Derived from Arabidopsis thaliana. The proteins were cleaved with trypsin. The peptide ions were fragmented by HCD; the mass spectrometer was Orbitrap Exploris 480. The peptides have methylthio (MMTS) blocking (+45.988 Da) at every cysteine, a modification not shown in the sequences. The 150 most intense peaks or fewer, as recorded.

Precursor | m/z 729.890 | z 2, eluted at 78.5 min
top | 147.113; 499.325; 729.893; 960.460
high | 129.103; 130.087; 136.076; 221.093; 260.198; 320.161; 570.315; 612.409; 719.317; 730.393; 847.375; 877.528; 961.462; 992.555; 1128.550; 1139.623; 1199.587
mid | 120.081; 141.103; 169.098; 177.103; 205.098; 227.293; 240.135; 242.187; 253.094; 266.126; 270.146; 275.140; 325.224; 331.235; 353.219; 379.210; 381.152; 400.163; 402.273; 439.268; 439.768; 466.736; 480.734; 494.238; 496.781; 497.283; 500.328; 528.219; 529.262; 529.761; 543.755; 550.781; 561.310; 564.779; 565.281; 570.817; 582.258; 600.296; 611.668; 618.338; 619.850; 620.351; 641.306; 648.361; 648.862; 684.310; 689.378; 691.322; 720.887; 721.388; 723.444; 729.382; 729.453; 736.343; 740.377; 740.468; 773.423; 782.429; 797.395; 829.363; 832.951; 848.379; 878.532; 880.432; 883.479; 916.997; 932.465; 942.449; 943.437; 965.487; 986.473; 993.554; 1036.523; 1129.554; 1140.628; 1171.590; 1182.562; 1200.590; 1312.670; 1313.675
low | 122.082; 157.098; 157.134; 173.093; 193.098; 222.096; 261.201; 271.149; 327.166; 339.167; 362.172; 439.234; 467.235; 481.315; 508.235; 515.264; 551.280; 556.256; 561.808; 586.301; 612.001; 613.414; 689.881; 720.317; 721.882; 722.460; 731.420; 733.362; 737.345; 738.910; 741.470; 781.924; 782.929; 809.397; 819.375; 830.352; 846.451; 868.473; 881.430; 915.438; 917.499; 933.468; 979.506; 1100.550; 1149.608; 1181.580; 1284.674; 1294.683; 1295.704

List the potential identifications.
YGVFDHQLPAALK
Confidence: 99%

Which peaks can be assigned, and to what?
y1 +K = 147.113, y2 +L = 260.198, y3 +A = 331.235, y4 +A = 402.273, y5 +P = 499.325, y6 +L = 612.409, y7 +Q = 740.468, y8 +H = 877.528, y8++ = 439.268, y9 +D = 992.555, y9++ = 496.781, y10 +F = 1139.623, y10++ = 570.315, y11++ +V = 619.850, y12 +G = 1295.704, y12++ = 648.361, b2 +YG = 221.093, b3 +V = 320.161, b5 +FD = 582.258, b6 +H = 719.317, b7 +Q = 847.375, b8 +L = 960.460, b8++ = 480.734, b9++ +P = 529.262, b10 +A = 1128.550, b10++ = 564.779, b11 +A = 1199.587, b11++ = 600.296, b12 +L = 1312.670, y1-H2O = 129.103, y1-NH3 = 130.087, y2-H2O = 242.187, y7-NH3 = 723.444, y10-H2O++ = 561.310, b7-H2O = 829.363, b7-NH3 = 830.352, b8-H2O = 942.449, b8-NH3 = 943.437, b11-H2O = 1181.580, b11-NH3 = 1182.562, a2 = 193.098, a6 = 691.322, a7 = 819.375, a8 = 932.465, a10 = 1100.550, a11 = 1171.590, a12 = 1284.674, parent-H2O++ = 720.887, parent++ = 729.893, internal-PA-CO = 141.103, internal-GV = 157.098, internal-PA = 169.098, internal-PAA = 240.135, internal-DH = 253.094, internal-HQ = 266.126, internal-LPAA = 353.219, internal-VFD = 362.172, internal-HQL = 379.210, internal-DHQ = 381.152, internal-FDH = 400.163, internal-DHQL = 494.238, internal-FDHQ = 528.219, imm. F = 120.081, imm. Y = 136.076, b2 13C = 222.096, y2 13C = 261.201, y8++ 13C = 439.768, y9++ 13C = 497.283, y5 13C = 500.328, b9++ 13C = 529.761, y10-H2O++ 13C = 561.808, b10++ 13C = 565.281, y10++ 13C = 570.817, y6 13C = 613.414, y11++ 13C = 620.351, y12++ 13C = 648.862, b6 13C = 720.317, parent-H2O++ 13C = 721.388, parent++ 13C = 730.393, y7 13C = 741.470, b7 13C = 848.379, y8 13C = 878.532, a8 13C = 933.468, b8 13C = 961.462, y9 13C = 993.554, b10 13C = 1129.554, y10 13C = 1140.628, b11 13C = 1200.590, b12 13C = 1313.675

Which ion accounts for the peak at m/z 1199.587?
The ion at m/z 1199.587 is b11, corresponding to the first 11 residues (YGVFDHQLPAA), charge 1+.